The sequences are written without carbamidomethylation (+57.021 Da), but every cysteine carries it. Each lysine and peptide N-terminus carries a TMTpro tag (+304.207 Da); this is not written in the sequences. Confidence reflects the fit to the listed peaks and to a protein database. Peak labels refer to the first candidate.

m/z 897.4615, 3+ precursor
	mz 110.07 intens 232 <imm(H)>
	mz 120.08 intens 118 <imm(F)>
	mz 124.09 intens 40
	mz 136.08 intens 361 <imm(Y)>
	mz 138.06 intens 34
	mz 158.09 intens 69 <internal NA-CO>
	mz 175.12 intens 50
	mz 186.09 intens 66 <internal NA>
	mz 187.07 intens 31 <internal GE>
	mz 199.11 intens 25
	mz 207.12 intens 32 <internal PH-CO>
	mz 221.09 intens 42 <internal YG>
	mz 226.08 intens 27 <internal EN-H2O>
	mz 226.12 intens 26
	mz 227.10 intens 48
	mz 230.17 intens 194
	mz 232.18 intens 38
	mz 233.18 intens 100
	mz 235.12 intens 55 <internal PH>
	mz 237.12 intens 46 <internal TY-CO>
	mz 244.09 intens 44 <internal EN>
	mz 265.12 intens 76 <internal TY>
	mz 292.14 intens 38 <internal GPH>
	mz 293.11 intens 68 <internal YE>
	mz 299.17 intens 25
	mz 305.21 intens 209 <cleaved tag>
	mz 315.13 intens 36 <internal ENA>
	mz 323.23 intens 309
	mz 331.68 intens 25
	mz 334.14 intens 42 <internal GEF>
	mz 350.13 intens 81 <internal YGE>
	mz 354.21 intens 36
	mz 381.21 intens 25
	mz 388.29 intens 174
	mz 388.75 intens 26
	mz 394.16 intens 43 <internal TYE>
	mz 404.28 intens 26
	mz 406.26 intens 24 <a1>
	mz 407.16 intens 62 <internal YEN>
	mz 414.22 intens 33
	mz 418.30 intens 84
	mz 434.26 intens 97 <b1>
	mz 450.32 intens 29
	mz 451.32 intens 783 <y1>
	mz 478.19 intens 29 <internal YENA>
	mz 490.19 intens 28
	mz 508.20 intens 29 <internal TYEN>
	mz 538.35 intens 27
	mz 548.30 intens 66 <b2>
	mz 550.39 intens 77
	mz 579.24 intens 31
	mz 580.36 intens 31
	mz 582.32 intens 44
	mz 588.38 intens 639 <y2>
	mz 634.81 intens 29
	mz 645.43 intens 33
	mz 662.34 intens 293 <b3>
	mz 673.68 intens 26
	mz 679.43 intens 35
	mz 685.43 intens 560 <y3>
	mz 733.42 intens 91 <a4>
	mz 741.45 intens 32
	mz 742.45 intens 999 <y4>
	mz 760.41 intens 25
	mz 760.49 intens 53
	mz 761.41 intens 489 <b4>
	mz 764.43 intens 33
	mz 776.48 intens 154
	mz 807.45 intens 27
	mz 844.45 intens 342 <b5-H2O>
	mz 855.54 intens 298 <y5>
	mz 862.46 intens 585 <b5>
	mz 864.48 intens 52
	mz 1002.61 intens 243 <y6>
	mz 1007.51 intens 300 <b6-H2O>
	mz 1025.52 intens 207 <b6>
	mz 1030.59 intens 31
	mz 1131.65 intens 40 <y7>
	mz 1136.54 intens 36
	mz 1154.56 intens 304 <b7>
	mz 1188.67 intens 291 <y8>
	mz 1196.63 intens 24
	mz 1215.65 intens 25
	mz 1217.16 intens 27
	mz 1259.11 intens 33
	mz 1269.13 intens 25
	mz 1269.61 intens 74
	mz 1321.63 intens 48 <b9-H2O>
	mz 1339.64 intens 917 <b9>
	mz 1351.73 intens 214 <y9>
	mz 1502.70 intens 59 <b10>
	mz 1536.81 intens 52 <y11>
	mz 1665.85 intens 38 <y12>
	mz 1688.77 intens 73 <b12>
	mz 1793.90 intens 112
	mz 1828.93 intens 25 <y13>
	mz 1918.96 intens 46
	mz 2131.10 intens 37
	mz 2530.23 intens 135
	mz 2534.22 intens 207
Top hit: ENNVTYENAYGEFIGPHK, 0.99
Molecular formula: C109[13C]14H182N26[15N]4O37
Share of listed intensity explained: 77%
Bonds covered: 16 of 17
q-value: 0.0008
Measured neutral mass: 2689.363 Da
Residues whose order the peaks leave open: N8-A9

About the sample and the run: In terms of species, the sample is from Python bivittatus. Sample details: material: heart ventricle tissue; mixed: pooled feeding timepoints (TMT multiplex). Protease used: trypsin. Mass spectrometer used: Q Exactive HF-X. Fragments with a clear isotope pattern were recalculated as singly charged ions.